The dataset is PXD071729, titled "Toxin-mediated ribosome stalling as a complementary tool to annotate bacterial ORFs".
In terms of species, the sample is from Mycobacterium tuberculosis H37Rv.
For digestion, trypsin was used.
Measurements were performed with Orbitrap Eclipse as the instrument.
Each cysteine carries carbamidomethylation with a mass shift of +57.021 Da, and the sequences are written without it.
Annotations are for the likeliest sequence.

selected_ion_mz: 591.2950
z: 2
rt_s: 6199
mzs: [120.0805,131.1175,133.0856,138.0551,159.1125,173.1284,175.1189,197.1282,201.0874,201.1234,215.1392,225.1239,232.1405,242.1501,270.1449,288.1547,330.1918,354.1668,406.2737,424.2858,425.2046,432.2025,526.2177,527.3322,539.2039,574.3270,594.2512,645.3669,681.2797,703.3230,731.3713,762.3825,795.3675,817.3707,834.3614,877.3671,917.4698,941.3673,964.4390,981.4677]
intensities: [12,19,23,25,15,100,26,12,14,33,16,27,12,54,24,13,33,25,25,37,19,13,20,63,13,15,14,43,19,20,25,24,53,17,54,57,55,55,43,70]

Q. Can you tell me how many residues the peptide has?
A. Residues: 11.

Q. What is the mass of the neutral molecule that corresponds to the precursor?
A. Evaluating 2 × (m/z − 1.00728) gives 1180.575 Da.

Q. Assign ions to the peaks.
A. y_1 +R = 175.1189 | y_2 +G = 232.1405 | y_7 = 795.3675 | y_9 +SV = 981.4677 | b_2 +TV = 201.1234 | b_3 +S = 288.1547 | y_7-CH4SO = 731.3713 | y_9-CH4SO = 917.4698 | y_9-NH3 = 964.4390 | b_3-H2O = 270.1449 | a_2 = 173.1284

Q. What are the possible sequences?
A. TVSVSTLM(ox)DGR
Est. probability: 99%

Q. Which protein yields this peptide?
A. ESX-1 secretion-associated protein EspD (espD, P9WJD5), residues 73 to 83.

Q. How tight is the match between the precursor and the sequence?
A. Against the calculated m/z of 591.2952, the error is -0.3 ppm.

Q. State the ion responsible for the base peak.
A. Identity of m/z 173.1284: a_2 - the first 2 residues (TV), charge 1+, minus CO.